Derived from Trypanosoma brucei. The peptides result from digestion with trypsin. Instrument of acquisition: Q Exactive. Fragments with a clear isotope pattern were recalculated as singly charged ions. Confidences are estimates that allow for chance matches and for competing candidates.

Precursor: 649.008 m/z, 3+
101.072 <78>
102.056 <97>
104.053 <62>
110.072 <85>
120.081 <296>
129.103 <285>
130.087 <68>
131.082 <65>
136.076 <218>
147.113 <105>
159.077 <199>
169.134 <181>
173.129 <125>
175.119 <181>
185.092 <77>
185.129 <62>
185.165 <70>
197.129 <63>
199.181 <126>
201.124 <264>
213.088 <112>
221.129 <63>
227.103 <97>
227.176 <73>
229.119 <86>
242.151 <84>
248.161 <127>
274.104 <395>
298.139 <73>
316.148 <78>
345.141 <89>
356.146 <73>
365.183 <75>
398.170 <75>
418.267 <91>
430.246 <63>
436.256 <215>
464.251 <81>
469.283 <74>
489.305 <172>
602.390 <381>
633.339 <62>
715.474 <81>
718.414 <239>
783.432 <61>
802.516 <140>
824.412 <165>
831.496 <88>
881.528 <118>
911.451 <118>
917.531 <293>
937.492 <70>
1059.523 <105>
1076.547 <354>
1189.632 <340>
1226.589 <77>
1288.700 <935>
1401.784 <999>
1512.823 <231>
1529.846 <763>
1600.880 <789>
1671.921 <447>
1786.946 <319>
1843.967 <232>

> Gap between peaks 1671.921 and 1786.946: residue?
Gap 115.025: aspartate (D), residue mass 115.027.

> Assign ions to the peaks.
y1: 175.119
y10: 1076.547
y11: 1189.632
y12: 1288.700
y13: 1401.784
y14: 1529.846
y15: 1600.880
y16: 1671.921
y17: 1786.946
y18: 1843.967
b2: 159.077
b3: 274.104
b4: 345.141
y10-NH3: 1059.523
y14-NH3: 1512.823
b5-H2O: 398.170
a2: 131.082
internal QI: 242.151
Imm-Q: 101.072
Imm-M: 104.053

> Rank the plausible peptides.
{"TGDAAQIVIGAGINMAMRR": "99%"}

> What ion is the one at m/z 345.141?
Peak at m/z 345.141, assigned b4: the first 4 residues (TGDA), charge 1+.